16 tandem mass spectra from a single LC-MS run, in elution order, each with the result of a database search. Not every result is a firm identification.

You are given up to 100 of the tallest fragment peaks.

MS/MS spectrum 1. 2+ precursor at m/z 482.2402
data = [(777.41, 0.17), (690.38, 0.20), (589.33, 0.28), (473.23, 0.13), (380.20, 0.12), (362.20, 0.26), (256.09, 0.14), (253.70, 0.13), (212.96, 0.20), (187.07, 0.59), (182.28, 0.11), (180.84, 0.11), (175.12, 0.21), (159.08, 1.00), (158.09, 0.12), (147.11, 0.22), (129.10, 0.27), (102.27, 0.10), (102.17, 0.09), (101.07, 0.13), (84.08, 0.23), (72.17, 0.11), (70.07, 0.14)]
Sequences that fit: {"DASTVQSQK": 0.95}
Explained peaks: 84.08 Imm-K-NH3; 101.07 Imm-Q; 129.10 y1-H2O; 147.11 y1; 159.08 a2; 187.07 b2; 256.09 b3-H2O; 362.20 y3; 380.20 y7-H2O++; 473.23 prec-H2O++; 589.33 y5; 690.38 y6; 777.41 y7

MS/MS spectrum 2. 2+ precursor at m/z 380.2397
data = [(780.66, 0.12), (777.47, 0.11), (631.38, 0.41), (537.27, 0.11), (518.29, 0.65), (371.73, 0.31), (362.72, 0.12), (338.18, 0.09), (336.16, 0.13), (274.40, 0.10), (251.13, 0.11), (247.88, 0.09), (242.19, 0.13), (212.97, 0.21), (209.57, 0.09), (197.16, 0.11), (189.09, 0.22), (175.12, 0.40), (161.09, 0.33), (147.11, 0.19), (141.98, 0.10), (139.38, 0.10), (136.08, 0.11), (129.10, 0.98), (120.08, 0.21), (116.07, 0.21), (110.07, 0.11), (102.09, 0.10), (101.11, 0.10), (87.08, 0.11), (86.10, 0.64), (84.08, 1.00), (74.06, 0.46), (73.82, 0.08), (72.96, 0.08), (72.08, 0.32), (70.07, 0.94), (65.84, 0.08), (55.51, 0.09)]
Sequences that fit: unassigned

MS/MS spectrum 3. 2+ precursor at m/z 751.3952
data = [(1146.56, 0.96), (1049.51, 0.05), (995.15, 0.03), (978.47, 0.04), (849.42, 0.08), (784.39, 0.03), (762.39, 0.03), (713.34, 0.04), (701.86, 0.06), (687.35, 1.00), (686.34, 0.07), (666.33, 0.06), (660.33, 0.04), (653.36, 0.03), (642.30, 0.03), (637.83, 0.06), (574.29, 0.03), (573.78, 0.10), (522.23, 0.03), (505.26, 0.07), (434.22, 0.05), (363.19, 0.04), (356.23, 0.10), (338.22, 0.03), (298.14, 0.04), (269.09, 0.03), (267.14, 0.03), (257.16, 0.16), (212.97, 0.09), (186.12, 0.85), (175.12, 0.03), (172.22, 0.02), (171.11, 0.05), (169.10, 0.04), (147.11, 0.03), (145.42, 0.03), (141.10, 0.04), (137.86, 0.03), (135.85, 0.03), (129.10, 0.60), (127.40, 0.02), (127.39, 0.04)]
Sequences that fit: unassigned

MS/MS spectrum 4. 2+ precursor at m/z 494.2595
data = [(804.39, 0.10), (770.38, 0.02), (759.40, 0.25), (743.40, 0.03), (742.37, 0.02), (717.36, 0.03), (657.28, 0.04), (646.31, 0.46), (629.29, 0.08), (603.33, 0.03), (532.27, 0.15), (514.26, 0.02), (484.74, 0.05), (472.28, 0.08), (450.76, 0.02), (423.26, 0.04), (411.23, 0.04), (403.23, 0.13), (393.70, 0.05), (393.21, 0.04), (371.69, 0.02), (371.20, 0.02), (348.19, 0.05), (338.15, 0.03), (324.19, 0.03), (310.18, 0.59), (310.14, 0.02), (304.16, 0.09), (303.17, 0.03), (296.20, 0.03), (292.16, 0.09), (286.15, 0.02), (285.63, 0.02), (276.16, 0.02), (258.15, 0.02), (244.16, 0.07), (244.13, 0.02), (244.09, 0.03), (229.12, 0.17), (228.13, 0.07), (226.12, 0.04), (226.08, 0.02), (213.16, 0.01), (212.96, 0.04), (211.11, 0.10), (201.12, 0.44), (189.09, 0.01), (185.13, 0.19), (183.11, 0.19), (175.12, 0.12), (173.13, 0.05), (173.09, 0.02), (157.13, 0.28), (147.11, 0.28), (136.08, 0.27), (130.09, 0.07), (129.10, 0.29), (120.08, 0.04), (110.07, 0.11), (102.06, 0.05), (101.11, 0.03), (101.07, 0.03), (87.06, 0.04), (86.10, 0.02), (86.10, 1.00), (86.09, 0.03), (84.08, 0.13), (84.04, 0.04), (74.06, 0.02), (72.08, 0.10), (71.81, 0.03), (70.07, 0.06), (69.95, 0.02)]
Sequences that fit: {"EVINEVER": 0.95}
Explained peaks: 72.08 Imm-V; 84.04 Imm-E-H2O; 86.10 Imm-L/I; 87.06 Imm-N; 102.06 a1; 175.12 y1; 201.12 a2; 211.11 b2-H2O; 213.16 internal VI; 226.08 internal NE-H2O; 228.13 internal IN; 229.12 b2; 244.09 internal NE; 286.15 y2-H2O; 304.16 y2; 324.19 b3-H2O; 371.20 y6-H2O++; 371.69 y6-NH3++; 403.23 y3; 514.26 y4-H2O; 532.27 y4; 629.29 y5-NH3; 646.31 y5; 742.37 y6-NH3; 759.40 y6

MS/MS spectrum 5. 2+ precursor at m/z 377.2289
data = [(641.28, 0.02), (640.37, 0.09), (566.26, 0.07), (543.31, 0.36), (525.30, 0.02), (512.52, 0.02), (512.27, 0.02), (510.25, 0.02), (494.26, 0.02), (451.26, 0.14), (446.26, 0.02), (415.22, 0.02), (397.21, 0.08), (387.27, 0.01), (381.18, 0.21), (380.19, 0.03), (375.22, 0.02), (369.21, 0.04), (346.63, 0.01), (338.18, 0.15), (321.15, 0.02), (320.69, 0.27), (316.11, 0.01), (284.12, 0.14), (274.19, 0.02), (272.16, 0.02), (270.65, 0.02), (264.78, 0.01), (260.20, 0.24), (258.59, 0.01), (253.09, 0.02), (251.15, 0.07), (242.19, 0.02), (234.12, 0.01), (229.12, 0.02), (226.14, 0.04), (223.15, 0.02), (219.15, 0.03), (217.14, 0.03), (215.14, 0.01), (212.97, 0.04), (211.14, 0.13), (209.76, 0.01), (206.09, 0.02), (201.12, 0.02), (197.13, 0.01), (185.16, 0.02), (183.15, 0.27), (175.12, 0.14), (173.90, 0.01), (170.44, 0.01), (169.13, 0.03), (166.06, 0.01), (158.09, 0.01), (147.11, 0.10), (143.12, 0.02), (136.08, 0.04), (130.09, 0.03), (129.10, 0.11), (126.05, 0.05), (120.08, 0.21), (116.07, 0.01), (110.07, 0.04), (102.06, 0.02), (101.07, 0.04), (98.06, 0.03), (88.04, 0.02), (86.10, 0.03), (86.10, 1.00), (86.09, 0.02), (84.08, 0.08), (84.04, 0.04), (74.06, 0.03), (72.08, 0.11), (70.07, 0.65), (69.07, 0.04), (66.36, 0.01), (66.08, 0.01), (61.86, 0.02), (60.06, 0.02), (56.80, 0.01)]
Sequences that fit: {"LPPADLK": 0.90}
Explained peaks: 70.07 Imm-P; 84.08 Imm-K-NH3; 86.10 Imm-L/I; 88.04 Imm-D; 129.10 y1-H2O; 130.09 y1-NH3; 147.11 y1; 183.15 a2; 201.12 internal DL-CO; 211.14 b2; 229.12 internal DL; 242.19 y2-H2O; 260.20 y2; 272.16 y5++; 284.12 internal PAD; 320.69 y6++; 375.22 y3; 381.18 internal PPAD; 397.21 internal PADL; 446.26 y4; 494.26 b5; 525.30 y5-H2O; 543.31 y5; 640.37 y6

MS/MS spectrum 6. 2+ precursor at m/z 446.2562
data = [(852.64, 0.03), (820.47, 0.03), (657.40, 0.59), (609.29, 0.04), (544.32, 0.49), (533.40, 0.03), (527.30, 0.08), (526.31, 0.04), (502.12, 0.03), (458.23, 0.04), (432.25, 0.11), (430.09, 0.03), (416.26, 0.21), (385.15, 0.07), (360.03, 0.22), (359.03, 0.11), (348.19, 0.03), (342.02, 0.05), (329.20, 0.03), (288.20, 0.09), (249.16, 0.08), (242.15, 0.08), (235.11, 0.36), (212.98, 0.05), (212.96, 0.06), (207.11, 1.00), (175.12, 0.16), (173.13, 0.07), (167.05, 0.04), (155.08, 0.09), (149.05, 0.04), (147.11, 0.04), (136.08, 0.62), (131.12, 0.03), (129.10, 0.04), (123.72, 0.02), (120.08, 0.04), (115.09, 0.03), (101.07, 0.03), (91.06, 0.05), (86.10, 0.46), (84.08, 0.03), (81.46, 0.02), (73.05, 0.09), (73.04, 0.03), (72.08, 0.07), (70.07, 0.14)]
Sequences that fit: {"AYLQQLR": 0.95}
Explained peaks: 86.10 Imm-L/I; 101.07 Imm-Q; 136.08 Imm-Y; 175.12 y1; 207.11 a2; 235.11 b2; 242.15 internal LQ; 288.20 y2; 329.20 y5++; 348.19 b3; 416.26 y3; 458.23 b4-H2O; 526.31 y4-H2O; 527.30 y4-NH3; 544.32 y4; 657.40 y5; 820.47 y6

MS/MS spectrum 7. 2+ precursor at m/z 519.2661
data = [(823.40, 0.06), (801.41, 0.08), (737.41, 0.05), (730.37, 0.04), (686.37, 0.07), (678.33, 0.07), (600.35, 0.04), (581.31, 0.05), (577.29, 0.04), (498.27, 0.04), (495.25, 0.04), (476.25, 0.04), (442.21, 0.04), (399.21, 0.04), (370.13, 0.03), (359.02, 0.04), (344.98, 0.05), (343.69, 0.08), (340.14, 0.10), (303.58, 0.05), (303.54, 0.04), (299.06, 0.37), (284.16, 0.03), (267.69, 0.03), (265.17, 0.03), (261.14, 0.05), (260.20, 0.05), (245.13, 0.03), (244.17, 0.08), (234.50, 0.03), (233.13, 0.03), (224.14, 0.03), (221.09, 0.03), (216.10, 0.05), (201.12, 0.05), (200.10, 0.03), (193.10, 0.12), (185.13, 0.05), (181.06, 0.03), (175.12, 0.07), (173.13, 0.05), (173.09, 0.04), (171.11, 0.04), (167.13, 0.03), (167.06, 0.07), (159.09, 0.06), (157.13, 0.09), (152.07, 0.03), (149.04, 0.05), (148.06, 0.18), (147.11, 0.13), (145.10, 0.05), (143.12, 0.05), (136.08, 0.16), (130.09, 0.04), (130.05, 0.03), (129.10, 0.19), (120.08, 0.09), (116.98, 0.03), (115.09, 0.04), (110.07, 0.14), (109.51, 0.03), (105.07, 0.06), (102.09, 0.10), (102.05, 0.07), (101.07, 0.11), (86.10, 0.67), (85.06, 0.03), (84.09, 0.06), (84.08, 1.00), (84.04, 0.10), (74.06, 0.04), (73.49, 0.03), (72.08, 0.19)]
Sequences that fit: no peptide assigned

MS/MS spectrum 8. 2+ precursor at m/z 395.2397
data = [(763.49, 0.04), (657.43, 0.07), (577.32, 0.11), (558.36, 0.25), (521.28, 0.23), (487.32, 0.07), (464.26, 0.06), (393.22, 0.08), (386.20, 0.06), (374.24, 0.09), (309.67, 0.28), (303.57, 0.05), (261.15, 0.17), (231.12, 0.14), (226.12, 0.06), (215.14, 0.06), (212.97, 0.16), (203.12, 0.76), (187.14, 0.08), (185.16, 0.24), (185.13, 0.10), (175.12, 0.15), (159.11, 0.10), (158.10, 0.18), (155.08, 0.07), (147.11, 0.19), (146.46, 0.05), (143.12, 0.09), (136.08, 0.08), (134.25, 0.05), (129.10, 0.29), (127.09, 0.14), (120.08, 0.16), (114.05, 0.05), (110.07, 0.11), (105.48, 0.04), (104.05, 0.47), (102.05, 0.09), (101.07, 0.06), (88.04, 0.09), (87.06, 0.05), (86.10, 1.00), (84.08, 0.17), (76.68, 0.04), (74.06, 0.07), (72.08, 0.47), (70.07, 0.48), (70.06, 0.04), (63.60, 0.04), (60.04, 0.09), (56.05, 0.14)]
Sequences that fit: unknown

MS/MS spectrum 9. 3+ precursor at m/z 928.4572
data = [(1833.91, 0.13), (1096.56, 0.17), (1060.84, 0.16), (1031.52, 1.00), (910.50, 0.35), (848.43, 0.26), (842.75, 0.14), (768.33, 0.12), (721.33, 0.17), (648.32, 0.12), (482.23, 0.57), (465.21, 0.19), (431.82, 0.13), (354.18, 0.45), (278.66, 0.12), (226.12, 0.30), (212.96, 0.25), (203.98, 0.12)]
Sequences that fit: no confident match

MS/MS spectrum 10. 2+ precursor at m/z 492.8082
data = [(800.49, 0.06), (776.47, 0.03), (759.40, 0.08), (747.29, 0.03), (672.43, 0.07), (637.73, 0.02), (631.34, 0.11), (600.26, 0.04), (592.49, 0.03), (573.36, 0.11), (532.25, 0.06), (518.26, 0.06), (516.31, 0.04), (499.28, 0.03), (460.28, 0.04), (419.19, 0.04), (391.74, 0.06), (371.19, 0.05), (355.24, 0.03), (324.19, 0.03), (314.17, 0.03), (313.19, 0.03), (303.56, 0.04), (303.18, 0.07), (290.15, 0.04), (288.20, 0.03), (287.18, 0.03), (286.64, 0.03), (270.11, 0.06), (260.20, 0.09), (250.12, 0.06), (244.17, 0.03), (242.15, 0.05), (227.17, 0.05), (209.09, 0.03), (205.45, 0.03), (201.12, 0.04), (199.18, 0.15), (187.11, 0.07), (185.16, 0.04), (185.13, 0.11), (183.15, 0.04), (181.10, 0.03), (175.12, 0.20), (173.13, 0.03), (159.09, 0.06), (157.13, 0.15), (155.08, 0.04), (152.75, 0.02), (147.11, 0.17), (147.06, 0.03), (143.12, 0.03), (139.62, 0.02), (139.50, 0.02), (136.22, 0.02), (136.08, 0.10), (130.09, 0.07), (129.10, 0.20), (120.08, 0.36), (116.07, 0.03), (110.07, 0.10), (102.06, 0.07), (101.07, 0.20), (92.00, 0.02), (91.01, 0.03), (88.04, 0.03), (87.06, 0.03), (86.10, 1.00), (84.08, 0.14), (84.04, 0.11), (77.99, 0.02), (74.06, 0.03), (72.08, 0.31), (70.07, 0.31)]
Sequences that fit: {"LLQGIAELK": 0.60}
Explained peaks: 84.04 Imm-E-H2O; 84.08 Imm-K-NH3; 86.10 Imm-L/I; 101.07 Imm-Q; 102.06 Imm-E; 129.10 y1-H2O; 130.09 y1-NH3; 147.11 y1; 199.18 a2; 227.17 b2; 242.15 internal GIA; 260.20 y2; 287.18 y5++; 314.17 internal IAE; 355.24 b3; 371.19 internal GIAE; 460.28 y4; 573.36 y5
Probable co-eluting peptide: LLQLVEDR (2+, m/z 493.29): 175.12 y1; 290.15 y2; 419.19 y3; 518.26 y4; 631.34 y5; 759.40 y6

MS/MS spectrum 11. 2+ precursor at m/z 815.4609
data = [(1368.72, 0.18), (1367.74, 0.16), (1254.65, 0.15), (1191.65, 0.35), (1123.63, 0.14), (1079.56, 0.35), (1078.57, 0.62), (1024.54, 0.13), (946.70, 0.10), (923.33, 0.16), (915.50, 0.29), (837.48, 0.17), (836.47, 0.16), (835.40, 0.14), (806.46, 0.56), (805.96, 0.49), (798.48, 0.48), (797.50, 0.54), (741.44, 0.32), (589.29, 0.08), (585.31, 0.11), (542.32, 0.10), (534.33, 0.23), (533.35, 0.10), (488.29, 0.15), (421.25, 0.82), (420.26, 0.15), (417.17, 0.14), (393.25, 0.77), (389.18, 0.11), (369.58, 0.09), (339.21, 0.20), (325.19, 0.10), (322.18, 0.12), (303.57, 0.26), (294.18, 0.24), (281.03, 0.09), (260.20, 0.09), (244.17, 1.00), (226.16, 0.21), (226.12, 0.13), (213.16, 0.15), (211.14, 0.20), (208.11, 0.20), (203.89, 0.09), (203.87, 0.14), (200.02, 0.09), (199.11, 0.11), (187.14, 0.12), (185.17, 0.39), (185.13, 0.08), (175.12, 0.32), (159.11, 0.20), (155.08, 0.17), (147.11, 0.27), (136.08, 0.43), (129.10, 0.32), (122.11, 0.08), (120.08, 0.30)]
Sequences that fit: unknown

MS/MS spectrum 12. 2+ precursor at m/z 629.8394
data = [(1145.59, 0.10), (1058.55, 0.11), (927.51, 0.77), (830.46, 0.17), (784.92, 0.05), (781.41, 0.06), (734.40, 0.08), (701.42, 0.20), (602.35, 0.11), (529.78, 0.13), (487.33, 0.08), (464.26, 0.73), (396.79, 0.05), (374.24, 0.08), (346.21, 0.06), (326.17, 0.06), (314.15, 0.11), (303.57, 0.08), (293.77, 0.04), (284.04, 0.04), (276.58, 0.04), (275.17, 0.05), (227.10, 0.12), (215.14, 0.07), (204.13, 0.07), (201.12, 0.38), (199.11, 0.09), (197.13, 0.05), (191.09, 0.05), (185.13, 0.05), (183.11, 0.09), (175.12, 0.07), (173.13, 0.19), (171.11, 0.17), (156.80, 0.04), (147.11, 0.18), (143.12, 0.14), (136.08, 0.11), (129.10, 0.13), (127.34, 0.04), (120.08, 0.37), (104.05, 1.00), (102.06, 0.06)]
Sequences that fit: {"ISMPEVDLNLK": 0.98}
Explained peaks: 102.06 Imm-E; 104.05 Imm-M; 129.10 y1-H2O; 147.11 y1; 173.13 a2; 183.11 b2-H2O; 199.11 internal PE-CO; 201.12 b2; 227.10 internal PE; 314.15 b3-H2O; 326.17 internal PEV; 374.24 y3; 464.26 y8++; 487.33 y4; 529.78 y9++; 602.35 y5; 701.42 y6; 830.46 y7; 927.51 y8; 1058.55 y9; 1145.59 y10

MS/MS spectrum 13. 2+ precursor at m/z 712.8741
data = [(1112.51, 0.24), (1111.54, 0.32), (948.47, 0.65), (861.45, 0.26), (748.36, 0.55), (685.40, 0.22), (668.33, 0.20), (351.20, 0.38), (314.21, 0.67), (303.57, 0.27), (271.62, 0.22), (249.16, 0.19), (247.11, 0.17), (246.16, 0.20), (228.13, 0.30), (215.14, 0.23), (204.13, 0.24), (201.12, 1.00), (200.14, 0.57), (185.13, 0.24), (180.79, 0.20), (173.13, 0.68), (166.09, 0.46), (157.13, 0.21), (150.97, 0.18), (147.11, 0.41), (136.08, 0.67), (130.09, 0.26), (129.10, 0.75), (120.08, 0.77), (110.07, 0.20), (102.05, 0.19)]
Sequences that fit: unassigned

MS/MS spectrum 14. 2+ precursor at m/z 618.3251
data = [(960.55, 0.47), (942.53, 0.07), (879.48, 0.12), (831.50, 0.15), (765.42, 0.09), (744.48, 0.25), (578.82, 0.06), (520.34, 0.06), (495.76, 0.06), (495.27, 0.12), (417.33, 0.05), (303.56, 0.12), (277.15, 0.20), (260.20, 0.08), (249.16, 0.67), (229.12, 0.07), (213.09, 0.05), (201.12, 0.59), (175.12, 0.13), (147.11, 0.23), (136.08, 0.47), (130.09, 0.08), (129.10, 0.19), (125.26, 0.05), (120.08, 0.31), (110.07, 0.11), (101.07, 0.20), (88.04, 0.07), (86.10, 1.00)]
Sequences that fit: {"DIQNMNFLLK": 0.90}
Explained peaks: 86.10 Imm-L/I; 88.04 a1; 101.07 Imm-Q; 120.08 Imm-F; 129.10 y1-H2O; 130.09 y1-NH3; 147.11 y1; 201.12 a2; 229.12 b2; 260.20 y2; 495.76 y8-NH3++; 520.34 y4; 765.42 y6; 879.48 y7

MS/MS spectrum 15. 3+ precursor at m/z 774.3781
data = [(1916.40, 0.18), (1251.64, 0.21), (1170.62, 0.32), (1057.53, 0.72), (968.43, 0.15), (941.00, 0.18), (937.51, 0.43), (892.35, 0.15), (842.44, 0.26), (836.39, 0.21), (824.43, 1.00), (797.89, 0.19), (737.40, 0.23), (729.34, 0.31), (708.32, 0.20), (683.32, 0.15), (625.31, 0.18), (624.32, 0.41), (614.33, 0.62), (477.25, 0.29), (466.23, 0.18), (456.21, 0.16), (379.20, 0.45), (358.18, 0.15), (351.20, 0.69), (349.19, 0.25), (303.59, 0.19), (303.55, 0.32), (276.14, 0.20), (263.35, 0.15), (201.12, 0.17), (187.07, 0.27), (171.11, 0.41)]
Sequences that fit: no confident match

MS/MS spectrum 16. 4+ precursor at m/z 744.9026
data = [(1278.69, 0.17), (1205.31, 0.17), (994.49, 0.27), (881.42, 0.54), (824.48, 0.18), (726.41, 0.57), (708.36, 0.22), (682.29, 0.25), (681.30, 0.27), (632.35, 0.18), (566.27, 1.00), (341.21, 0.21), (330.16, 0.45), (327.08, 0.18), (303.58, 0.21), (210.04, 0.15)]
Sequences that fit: no confident match

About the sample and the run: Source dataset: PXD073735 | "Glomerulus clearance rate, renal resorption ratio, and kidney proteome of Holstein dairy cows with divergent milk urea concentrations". Sample: Bos taurus. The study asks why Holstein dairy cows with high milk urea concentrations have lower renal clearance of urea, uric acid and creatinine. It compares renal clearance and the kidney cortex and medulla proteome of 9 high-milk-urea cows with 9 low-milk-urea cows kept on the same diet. The sample: strain: German Holstein; material: kidney cortex and medulla; medium: total mixed ration, 15% crude protein. Proteins were digested with trypsin. For these measurements the instrument was Q Exactive HF.